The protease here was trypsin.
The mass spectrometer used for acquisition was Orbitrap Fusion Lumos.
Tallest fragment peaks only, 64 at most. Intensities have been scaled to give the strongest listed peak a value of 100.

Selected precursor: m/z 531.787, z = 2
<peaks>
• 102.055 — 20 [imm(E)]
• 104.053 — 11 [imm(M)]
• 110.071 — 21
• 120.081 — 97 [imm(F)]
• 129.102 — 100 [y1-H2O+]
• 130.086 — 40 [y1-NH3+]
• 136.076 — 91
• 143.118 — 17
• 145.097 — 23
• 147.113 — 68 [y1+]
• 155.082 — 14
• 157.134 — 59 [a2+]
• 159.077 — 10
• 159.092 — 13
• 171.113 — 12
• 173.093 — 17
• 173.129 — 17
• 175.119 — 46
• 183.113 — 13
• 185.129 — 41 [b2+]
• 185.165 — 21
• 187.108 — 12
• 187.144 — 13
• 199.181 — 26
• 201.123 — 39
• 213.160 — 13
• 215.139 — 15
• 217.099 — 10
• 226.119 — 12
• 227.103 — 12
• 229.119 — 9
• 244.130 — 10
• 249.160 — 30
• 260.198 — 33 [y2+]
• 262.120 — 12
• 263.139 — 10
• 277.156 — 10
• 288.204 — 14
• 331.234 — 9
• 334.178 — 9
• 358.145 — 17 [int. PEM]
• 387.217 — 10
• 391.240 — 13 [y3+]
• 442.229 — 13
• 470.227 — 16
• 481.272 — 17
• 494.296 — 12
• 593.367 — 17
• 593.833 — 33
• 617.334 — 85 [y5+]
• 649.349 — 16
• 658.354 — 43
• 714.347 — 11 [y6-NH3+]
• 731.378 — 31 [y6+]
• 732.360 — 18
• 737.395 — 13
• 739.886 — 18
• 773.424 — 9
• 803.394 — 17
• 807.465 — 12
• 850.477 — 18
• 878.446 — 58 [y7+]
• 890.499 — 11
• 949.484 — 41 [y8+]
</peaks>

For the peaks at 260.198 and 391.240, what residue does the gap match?
A residue mass of 131.040, that of methionine (M), matches the observed gap of 131.042.

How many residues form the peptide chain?
Residues: 9.

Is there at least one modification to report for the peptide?
Modifications to report: none.

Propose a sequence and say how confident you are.
LAFNPEMLK 0.99

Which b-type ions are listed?
b2.

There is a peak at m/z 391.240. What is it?
m/z 391.240: y3+, the last 3 residues (MLK), charge 1+.

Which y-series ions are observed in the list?
y1, y2, y3, y5, y6, y7 and y8.